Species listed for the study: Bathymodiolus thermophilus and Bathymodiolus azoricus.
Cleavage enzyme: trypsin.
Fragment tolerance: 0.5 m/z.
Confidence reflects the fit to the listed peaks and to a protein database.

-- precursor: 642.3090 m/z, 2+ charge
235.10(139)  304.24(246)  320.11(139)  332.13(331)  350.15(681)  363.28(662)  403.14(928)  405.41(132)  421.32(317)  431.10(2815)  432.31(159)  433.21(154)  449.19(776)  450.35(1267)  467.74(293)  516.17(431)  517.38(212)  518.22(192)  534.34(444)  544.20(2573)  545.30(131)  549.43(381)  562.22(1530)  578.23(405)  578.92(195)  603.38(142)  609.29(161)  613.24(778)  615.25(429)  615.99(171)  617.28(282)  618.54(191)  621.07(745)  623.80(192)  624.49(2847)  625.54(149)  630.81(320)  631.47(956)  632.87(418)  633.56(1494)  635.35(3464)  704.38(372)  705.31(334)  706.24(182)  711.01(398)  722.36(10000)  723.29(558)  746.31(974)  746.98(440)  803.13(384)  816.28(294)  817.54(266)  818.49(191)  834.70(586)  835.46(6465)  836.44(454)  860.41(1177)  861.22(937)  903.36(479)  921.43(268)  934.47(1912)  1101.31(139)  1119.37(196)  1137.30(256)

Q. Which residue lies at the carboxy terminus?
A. That is lysine (K).

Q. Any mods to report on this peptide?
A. Negative.

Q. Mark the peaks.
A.
363.28,y3
450.35,y4
578.23,y5
635.35,y6
722.36,y7
835.46,y8
934.47,y9
467.74,y9^2
549.43,y10^2
350.15,b3
449.19,b4
562.22,b5
921.43,b9
617.28,y6-18
704.38,y7-18
332.13,b3-18
431.10,b4-18
544.20,b5-18
631.47,b6-18
903.36,b9-18
421.32,a4
534.34,a5
633.56,precursor-18^2
545.30,b5-18+i
723.29,y7+i
836.44,y8+i

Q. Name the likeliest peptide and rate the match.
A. EGYVLSGQSSEK (confidence 0.99)

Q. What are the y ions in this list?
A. y3, y4, y5, y6, y7, y8, y9 and y10.

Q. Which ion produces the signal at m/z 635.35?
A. m/z 635.35 corresponds to y6, i.e. the last 6 residues (GQSSEK), charge 1+.